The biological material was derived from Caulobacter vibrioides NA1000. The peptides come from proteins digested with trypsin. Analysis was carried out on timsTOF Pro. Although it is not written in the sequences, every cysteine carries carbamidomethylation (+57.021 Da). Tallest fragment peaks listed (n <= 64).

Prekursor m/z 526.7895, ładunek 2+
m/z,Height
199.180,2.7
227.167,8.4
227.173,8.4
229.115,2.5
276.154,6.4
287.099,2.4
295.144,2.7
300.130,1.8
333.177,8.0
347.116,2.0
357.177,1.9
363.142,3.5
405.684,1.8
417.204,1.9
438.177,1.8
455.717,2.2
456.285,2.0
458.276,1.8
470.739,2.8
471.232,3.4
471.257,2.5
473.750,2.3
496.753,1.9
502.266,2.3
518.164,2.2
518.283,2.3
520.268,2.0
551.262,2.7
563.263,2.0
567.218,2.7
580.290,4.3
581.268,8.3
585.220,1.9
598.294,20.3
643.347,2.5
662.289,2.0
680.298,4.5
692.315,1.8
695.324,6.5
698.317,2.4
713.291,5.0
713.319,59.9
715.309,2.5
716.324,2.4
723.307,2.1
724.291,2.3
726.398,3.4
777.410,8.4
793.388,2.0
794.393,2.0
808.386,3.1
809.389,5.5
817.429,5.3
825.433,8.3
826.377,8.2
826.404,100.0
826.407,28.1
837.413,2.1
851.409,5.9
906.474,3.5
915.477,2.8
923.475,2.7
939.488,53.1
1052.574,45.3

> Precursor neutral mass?
1051.564 Da, i.e. (m/z − 1.00728) × 2.

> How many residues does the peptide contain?
9 residues long.

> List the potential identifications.
LLIDQHGEK
Posterior probability: 99%

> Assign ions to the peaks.
199.180 a2; 227.173 b2; 276.154 y2; 333.177 y3; 357.177 int. IDQ; 518.283 precursor-NH3(2+); 580.290 y5-H2O; 581.268 y5-NH3; 598.294 y5; 713.319 y6; 808.386 y7-H2O; 826.407 y7; 906.474 b8; 939.488 y8; 1052.574 precursor

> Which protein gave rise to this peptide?
Translation initiation factor IF-3 (infC, B8H312), residues 22 to 30.